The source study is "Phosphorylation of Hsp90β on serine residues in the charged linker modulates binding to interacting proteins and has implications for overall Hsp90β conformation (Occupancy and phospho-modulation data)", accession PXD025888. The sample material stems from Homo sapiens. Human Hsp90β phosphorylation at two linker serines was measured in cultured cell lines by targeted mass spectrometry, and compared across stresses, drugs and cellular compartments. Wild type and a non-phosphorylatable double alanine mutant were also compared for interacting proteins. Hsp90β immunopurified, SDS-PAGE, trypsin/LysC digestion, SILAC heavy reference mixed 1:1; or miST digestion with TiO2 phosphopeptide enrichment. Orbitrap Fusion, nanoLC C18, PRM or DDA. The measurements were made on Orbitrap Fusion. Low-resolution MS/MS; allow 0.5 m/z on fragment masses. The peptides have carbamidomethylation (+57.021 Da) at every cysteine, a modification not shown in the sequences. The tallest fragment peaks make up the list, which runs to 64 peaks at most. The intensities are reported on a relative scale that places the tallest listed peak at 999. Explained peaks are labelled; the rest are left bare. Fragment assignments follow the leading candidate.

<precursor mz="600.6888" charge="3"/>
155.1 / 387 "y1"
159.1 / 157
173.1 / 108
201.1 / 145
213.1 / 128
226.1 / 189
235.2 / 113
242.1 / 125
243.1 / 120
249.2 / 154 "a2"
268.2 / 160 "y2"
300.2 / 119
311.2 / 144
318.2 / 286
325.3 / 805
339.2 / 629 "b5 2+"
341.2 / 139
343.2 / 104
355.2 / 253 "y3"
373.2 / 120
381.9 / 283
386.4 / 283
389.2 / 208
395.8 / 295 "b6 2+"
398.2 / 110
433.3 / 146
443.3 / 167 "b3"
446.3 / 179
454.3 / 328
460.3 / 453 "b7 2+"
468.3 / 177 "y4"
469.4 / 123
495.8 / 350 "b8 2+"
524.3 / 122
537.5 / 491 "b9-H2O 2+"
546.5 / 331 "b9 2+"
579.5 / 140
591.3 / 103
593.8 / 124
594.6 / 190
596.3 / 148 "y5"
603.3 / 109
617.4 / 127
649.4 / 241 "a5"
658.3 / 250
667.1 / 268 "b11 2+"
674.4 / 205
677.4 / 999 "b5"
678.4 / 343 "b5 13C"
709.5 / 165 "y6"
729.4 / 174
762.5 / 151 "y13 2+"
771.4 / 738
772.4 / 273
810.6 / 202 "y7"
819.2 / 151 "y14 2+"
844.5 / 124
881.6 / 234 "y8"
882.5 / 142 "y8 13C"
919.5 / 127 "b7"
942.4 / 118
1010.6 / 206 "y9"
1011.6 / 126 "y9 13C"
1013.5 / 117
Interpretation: YLR(+10)PHLEATLQLSLK(+8), probability 99%
Mods: a heavy SILAC label on R3 and a heavy SILAC label on K15 | Molecular formula: C70[13C]12H136N16[15N]6O22 | Precursor error: +1.2 ppm | Intensity explained: 50% | Backbone bonds with an ion: 13 of 14 | Protein: Importin-5 (IPO5, O00410) | Protein positions: 250-264 | Taxon: Homo sapiens | Stretches of unproven order: P4-H5